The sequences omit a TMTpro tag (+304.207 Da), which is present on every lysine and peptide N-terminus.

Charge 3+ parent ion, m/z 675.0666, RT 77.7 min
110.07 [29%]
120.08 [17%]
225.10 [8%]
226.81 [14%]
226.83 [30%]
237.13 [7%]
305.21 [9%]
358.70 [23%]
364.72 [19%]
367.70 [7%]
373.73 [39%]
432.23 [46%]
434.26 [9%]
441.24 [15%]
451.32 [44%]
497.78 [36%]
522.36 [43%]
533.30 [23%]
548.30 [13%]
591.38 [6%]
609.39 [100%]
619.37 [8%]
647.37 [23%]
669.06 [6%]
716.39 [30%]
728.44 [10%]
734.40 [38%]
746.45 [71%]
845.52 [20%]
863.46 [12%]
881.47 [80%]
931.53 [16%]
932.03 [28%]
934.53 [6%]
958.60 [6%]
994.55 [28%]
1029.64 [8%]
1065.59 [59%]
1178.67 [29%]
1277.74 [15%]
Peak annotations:
* 451.32 = y1 +K
* 522.36 = y2 +A
* 609.39 = y3 +S
* 746.45 = y4 +H
* 373.73 = y4(2+)
* 845.52 = y5 +V
* 958.60 = y6 +L
* 1029.64 = y7 +A
* 434.26 = b1 +E
* 548.30 = b2 +N
* 647.37 = b3 +V
* 734.40 = b4 +S
* 881.47 = b5 +F
* 994.55 = b6 +I
* 1065.59 = b7 +A
* 1178.67 = b8 +L
* 1277.74 = b9 +V
* 591.38 = y3-H2O
* 728.44 = y4-H2O
* 364.72 = y4-H2O(2+)
* 716.39 = b4-H2O
* 863.46 = b5-H2O
* 619.37 = a3
* 669.06 = precursor-H2O(3+)
* 225.10 = int(HS)
* 237.13 = int(VH)
* 110.07 = immonium H
* 120.08 = immonium F
* 305.21 = cleaved tag
Assignment: ENVSFIALVHSAK (confidence 0.99)
Elemental formula: C80[13C]14H153N19[15N]4O25; Monoisotopic mass: 2022.1759 Da; Error: +1.0 ppm; Bonds covered: 12 of 12

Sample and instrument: Peptides were produced with trypsin as the protease. MS/MS acquired on Orbitrap Fusion Lumos.